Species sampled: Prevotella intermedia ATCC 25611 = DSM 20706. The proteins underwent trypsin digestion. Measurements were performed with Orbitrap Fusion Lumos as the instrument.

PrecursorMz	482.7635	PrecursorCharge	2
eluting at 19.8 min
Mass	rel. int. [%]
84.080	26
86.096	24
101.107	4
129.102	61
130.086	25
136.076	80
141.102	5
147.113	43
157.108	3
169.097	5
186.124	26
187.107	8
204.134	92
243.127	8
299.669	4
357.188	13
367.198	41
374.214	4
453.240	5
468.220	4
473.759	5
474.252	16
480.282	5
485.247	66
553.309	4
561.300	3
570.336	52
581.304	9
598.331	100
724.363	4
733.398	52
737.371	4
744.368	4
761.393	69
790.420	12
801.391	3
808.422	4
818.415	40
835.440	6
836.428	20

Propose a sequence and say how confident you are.
RAEQLYGK - 0.99

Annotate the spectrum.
{"Imm-K-NH3": 84.080, "Imm-L/I": 86.096, "Imm-K": 101.107, "y1-H2O": 129.102, "y1-NH3": 130.086, "Imm-Y": 136.076, "y1": 147.113, "y2-H2O": 186.124, "y2-NH3": 187.107, "y2": 204.134, "b4++": 243.127, "b5++": 299.669, "b3": 357.188, "y3": 367.198, "b4-NH3": 468.220, "prec-H2O++": 473.759, "prec-NH3++": 474.252, "y4": 480.282, "b4": 485.247, "a5": 570.336, "b5-NH3": 581.304, "b5": 598.331, "a6": 733.398, "b6-NH3": 744.368, "b6": 761.393, "a7": 790.420, "b7-NH3": 801.391, "y7": 808.422, "b7": 818.415}

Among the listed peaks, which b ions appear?
b3, b4, b5, b6 and b7.

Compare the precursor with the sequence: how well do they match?
The calculated m/z equals 482.7642; accordingly, the error equals -1.4 ppm.

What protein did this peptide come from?
Biopolymer transporter ExbD (CLI71_08350, A0A2A6EEP3), residues 134 to 141 (not unique: other genes encoding it, 13).